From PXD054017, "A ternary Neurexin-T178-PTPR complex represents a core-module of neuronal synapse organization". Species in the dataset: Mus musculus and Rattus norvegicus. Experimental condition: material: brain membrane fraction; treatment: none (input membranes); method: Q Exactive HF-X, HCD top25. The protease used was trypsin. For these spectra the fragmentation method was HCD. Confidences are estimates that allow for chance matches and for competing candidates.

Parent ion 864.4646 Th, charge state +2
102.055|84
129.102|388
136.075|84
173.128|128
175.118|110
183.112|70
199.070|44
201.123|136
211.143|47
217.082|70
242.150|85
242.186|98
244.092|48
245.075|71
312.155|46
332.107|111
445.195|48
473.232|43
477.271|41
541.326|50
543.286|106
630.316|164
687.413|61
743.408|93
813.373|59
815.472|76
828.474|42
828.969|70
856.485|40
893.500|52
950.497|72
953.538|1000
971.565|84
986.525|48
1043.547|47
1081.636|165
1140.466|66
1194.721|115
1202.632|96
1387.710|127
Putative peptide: ALGVGGAGC[Propionamide]GVQGLASLAR [very low]
Neutral mass: 1726.915 Da
Interpreted peaks: 175.118 [y1], 242.150 [b3], 687.413 [y7], 815.472 [y8], 971.565 [y10], 1202.632 [y12], 1387.710 [y15]